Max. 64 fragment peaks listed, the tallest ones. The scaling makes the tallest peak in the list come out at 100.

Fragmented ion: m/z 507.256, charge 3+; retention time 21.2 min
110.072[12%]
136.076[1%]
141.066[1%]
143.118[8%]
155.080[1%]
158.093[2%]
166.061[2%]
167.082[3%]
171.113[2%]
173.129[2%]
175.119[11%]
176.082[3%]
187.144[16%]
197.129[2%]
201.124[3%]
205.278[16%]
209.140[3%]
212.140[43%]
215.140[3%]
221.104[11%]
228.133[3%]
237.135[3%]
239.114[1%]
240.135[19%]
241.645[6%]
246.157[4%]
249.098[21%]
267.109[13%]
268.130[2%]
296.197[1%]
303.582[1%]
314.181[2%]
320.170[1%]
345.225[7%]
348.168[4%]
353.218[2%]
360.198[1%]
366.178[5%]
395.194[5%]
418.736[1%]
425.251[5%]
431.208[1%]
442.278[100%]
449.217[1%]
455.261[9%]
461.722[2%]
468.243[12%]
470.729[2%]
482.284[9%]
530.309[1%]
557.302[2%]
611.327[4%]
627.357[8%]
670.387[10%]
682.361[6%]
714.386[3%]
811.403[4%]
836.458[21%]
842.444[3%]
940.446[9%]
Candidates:
1. EHVTIEEAEHVAR (confidence 99%)
Modifications: none
Elemental formula: C64H102N20O23
Intensity explained: 27%
Taxon: Pyrococcus furiosus
Observed mass: 1518.746 Da
Residues whose order the peaks leave open: E1-H2, T4-I5
Fragment annotation: 175.119 y1, 246.157 y2, 345.225 y3, 482.284 y4, 241.645 y4^2, 611.327 y5, 682.361 y6, 811.403 y7, 940.446 y8, 470.729 y8^2, 267.109 b2, 366.178 b3, 158.093 y1-17, 461.722 y8-18^2, 249.098 b2-18, 348.168 b3-18, 449.217 b4-18, 239.114 a2, 110.072 H immonium

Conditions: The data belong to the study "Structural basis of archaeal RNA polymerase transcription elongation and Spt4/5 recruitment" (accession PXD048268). Taxonomy: Pyrococcus furiosus. Conditions of this sample: material: His-tag affinity eluate from cell lysate; genotype: His-tagged rpoD (RNA polymerase subunit D); treatment: pulldown bait: His-tagged RNA polymerase; time: 12 hours growth; medium: half-strength SME with yeast extract, peptone, pyruvate; setting: 95 °C, anaerobic. The protease used was trypsin. Measured on Q Exactive HF.